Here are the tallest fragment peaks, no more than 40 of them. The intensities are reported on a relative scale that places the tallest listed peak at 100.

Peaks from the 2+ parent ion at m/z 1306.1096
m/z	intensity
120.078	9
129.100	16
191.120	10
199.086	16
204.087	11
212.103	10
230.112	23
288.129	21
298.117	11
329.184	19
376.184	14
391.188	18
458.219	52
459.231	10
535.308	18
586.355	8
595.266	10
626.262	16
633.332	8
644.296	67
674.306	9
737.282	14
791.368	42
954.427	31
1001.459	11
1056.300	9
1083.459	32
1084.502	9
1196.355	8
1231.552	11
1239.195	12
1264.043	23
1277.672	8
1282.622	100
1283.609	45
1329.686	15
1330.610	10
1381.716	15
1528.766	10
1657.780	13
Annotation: {"391.188": "y3 +SER", "1282.622": "y12", "1381.716": "y13 +V", "1528.766": "y14 +F", "1657.780": "y15 +E", "230.112": "b2 +(carb)-SV", "329.184": "b3 +V", "458.219": "b4 +E", "644.296": "b5 +W", "791.368": "b6 +F", "954.427": "b7 +Y", "1083.459": "b8 +E", "212.103": "b2-H2O", "376.184": "int EFV", "120.078": "imm F"}
Sequences that fit:
1. (carb)-SVVEWFYEFVPGAAFMLGFSER [0.40]
Measured neutral mass: 2610.205 Da

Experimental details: The proteins were cleaved with trypsin. Fragmentation used: CID.